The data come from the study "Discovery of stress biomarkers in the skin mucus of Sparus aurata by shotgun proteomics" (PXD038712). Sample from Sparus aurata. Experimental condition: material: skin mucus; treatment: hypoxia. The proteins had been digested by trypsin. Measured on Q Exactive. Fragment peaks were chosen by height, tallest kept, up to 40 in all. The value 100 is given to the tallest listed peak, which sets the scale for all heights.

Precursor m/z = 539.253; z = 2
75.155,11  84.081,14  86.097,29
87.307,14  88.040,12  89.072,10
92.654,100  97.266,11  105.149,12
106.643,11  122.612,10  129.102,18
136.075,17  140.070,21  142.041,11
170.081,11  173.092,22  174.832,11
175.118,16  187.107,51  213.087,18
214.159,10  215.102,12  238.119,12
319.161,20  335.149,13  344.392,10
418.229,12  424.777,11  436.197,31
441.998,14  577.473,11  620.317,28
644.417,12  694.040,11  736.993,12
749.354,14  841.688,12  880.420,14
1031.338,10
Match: DVNEAITC(cam)R 0.99
Modifications: carbamidomethylation on C8
Molecular formula: C42H72N14O17S
Share of listed intensity explained: 29%
Backbone bonds with an ion: 6 of 8
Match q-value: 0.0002
Source protein: V-rel avian reticuloendotheliosis viral oncogene homolog A (rela, A0A671TMQ7)
Position in protein: 125-133
Protein's organism: Sparus aurata
Precursor neutral mass: 1076.491 Da
Order not fixed by the main ion series: D1-V2, A5-I6
Fragment ions: immonium L/I = 86.10, a1 = 88.04, y1 = 175.12, a2 = 187.11, b2 = 215.10, y2 = 335.15, y3 = 436.20, y5 = 620.32, y6 = 749.35